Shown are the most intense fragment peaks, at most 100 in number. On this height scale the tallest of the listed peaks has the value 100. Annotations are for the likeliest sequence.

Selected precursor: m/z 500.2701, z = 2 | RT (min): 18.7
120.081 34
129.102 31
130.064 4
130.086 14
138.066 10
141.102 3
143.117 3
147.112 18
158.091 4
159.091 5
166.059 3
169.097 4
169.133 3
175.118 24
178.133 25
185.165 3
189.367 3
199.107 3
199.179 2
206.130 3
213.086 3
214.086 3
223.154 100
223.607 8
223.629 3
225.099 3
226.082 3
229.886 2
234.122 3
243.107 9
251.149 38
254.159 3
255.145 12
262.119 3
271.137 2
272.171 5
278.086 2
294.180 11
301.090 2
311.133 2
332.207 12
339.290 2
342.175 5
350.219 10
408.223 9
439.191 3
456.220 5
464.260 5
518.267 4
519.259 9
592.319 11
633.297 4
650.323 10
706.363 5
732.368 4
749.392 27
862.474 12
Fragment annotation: y1+ (147.112), y2+ (294.180), y3+ (408.223), y5+ (650.323), y6+ (749.392), y7+ (862.474), b2+ (251.149), b3+ (350.219), b4+ (464.260), b5+ (592.319), b6+ (706.363), y1-H2O+ (129.102), y1-NH3+ (130.086), y4-H2O+ (518.267), y4-NH3+ (519.259), y5-NH3+ (633.297), y6-NH3+ (732.368), b3-H2O+ (332.207), b4-H2O++ (223.629), a2+ (223.154), NF-CO internal (234.122), NQ internal (243.107), NF internal (262.119), VNQ internal (342.175), VNQN internal (456.220), immonium F (120.081)
Assignment: HIVNQNFK [99%]
Mods: none
Calculated monoisotopic mass: 998.5298 Da
Mass error: -4.1 ppm
Matched intensity: 72%
Cleavages seen: 7 of 7
Protein: Structural maintenance of chromosomes protein 4 (Smc4, Q8CG47)
Protein positions: 84-91
Species: Mus musculus
Stretches of unproven order: none

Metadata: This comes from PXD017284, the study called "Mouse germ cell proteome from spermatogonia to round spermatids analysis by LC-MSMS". The biological material was derived from Mus musculus. Recorded for this sample: material: male germ cells; fraction: fraction 5. Protease for the digest: trypsin. Which instrument and fragmentation? Q Exactive HF and HCD.